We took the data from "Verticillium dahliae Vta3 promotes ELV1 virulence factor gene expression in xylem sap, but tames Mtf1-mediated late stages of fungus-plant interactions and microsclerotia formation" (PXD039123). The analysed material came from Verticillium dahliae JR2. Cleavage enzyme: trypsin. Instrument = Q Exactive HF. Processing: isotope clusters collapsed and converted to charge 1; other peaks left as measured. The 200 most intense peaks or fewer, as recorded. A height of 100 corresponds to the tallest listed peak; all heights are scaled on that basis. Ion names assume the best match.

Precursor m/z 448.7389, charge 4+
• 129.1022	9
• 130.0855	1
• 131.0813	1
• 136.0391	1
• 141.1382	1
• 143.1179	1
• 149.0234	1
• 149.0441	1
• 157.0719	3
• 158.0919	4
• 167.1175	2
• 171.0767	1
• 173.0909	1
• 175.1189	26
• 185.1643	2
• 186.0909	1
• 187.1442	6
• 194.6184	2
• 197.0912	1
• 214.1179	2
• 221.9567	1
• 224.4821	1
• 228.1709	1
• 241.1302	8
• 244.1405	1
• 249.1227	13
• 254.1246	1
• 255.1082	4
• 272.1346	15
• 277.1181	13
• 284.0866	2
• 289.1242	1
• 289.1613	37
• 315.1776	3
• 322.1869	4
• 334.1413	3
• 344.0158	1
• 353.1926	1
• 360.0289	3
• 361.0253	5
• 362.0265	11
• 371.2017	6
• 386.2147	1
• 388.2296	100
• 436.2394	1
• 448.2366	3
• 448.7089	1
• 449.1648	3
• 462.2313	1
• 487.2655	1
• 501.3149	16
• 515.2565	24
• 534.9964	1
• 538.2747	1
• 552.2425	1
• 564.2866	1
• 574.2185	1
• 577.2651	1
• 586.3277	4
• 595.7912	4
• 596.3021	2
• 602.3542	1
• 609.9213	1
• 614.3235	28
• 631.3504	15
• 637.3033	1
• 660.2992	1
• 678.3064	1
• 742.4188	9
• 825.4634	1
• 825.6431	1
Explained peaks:
175.12: y1 +R
289.16: y2 +N
388.23: y3 +V
194.62: y3²⁺
501.31: y4 +L
315.18: b2 +[+57.0215]-TR
158.09: b2²⁺
386.21: b3 +A
515.26: b4 +E
614.32: b5 +V
742.42: b6 +K
538.27: b9²⁺ +FEG
595.79: b10²⁺ +D
272.13: y2-NH3
371.20: y3-NH3
436.24: b7-H2O²⁺
131.08: a1
586.33: a5
214.12: int(VN)
228.17: int(VK)
249.12: int(FE-CO)
277.12: int(FE)
334.14: int(FEG)
449.16: int(FEGD)
462.23: int(KFEG)
Top hit: [+57.0215]-TRAEVKFEGDTLVNR (moderate)